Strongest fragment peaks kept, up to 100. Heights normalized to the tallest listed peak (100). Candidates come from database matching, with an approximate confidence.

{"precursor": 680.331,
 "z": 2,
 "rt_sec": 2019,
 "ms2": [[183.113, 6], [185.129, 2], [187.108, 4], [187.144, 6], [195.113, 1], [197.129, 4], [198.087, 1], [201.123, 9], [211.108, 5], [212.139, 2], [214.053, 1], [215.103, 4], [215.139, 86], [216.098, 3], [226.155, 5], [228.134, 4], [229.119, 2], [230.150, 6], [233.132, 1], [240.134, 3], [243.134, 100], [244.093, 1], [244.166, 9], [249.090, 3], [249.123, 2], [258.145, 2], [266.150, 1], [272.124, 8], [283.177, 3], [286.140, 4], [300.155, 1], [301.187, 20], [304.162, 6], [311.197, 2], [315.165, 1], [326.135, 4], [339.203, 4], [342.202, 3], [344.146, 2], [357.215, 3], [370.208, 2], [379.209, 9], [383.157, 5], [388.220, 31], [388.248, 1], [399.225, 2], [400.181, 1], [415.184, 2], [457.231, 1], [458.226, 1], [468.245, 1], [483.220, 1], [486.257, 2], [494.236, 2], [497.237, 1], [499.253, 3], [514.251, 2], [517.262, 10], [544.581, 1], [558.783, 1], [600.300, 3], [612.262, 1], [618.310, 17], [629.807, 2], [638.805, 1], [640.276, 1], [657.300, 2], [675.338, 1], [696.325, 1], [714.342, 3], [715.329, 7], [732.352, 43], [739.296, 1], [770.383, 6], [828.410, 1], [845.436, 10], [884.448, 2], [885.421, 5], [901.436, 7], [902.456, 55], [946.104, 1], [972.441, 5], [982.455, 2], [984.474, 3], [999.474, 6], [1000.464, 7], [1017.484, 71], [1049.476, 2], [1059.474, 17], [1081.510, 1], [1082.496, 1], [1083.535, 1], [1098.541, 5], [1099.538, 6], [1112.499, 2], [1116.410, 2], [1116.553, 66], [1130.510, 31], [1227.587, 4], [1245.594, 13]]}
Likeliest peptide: TKASSDLYDFGR
Match confidence: 0.99
Mods: none; Formula: C59H90N16O21; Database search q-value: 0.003; Order not fixed by the main ion series: S5-D6, F10-R12
Ion assignments: 212.139 b(2)-H2O+, 230.150 b(2)+, 283.177 b(3)-H2O+, 301.187 b(3)+, 370.208 b(4)-H2O+, 379.209 y(3)+, 388.220 b(4)+, 458.226 b(5)-NH3+, 494.236 y(4)+, 629.807 y(11)++, 640.276 y(5)-NH3+, 657.300 y(5)+, 770.383 y(6)+, 972.441 y(8)+, 1059.474 y(9)+, 1112.499 y(10)-H2O+, 1130.510 y(10)+

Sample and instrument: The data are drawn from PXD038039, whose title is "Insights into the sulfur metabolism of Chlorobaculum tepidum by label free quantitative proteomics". Organism of origin: Chlorobaculum tepidum TLS. Peptides were generated by digestion with trypsin. Fragmentation was done with HCD.